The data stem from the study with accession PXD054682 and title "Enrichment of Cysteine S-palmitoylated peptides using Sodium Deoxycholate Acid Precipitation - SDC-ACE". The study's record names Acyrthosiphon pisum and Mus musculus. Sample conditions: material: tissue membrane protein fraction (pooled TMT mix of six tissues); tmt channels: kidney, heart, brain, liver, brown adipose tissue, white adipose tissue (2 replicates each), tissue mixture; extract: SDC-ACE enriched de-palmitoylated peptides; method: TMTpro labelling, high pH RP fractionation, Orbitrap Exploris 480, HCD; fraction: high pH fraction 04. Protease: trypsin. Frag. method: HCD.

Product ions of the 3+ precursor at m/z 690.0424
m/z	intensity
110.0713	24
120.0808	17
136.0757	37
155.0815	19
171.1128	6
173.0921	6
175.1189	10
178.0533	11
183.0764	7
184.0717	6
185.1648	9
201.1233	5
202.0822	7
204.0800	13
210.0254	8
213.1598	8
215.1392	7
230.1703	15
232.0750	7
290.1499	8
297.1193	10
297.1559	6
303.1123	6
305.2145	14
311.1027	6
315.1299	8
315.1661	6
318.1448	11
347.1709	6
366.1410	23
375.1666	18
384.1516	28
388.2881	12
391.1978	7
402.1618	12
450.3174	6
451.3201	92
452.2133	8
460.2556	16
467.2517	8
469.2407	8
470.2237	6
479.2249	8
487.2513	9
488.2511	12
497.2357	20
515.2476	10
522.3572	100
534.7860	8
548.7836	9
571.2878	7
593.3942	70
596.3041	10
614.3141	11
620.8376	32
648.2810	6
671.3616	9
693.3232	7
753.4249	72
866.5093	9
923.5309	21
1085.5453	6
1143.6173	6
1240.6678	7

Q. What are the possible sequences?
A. EANSIVITPGYGLC(+57.02)AAK(+304.21) (99%)

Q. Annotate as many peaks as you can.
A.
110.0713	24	n/a
120.0808	17	n/a
136.0757	37	immonium Y
155.0815	19	int PG
171.1128	6	int GL
173.0921	6	a2+
175.1189	10	n/a
178.0533	11	n/a
183.0764	7	b2-H2O+
184.0717	6	int NS-H2O
185.1648	9	int IV-CO
201.1233	5	int SI
202.0822	7	int NS
204.0800	13	int C(+57.02)A-CO
210.0254	8	n/a
213.1598	8	int IV
215.1392	7	int IT
230.1703	15	n/a
232.0750	7	int C(+57.02)A
290.1499	8	n/a
297.1193	10	b3-H2O+
297.1559	6	int NSI-H2O
303.1123	6	int C(+57.02)AA
305.2145	14	tag ion
311.1027	6	n/a
315.1299	8	b3+
315.1661	6	int NSI
318.1448	11	int PGY
347.1709	6	n/a
366.1410	23	n/a
375.1666	18	int PGYG
384.1516	28	b4-H2O+
388.2881	12	n/a
391.1978	7	int GYGL
402.1618	12	b4+
450.3174	6	n/a
451.3201	92	y1+
452.2133	8	n/a
460.2556	16	n/a
467.2517	8	n/a
469.2407	8	n/a
470.2237	6	n/a
479.2249	8	n/a
487.2513	9	a5+
488.2511	12	int PGYGL
497.2357	20	b5-H2O+
515.2476	10	b5+
522.3572	100	y2+
534.7860	8	n/a
548.7836	9	n/a
571.2878	7	n/a
593.3942	70	y3+
596.3041	10	b6-H2O+
614.3141	11	b6+
620.8376	32	y9++
648.2810	6	int PGYGLC(+57.02)
671.3616	9	y10++
693.3232	7	n/a
753.4249	72	y4+
866.5093	9	y5+
923.5309	21	y6+
1085.5453	6	n/a
1143.6173	6	y8+
1240.6678	7	y9+

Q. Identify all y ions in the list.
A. y1, y2, y3, y4, y5, y6, y8, y9 and y10.

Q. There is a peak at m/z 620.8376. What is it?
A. That peak, m/z 620.8376, is y9++: the last 9 residues (PGYGLCAAK), charge 2+.

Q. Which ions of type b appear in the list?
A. b3, b4, b5 and b6.